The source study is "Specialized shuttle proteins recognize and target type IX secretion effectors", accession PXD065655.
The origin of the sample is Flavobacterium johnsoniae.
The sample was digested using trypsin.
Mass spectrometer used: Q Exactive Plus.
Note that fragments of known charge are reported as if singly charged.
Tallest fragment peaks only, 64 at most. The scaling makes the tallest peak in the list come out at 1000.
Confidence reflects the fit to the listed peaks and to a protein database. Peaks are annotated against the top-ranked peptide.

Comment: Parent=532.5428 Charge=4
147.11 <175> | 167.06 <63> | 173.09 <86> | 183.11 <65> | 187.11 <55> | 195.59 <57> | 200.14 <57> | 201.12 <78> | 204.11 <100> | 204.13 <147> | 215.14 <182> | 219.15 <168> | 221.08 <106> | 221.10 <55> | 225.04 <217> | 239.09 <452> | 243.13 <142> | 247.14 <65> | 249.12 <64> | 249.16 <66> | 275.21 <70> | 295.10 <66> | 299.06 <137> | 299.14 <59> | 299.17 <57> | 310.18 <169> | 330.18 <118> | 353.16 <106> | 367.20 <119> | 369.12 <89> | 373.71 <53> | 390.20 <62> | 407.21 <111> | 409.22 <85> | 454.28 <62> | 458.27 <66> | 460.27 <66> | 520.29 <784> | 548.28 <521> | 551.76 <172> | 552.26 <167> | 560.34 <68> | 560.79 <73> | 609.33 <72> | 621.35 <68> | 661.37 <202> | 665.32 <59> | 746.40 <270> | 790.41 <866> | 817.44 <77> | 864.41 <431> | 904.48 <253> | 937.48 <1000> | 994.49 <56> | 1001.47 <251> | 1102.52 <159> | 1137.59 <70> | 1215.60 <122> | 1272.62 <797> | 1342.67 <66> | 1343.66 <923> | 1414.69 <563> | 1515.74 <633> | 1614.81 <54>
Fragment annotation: y12 at 1343.66, y7 at 746.40, y9 at 904.48, y1 at 147.11, y8++ at 409.22, y8 at 817.44, y2 at 275.21, y5 at 560.34, b2 at 299.17, y7++ at 373.71
Candidate sequences:
- [+57.0215]-IQKPIFYYLSAGEGDIKK 40%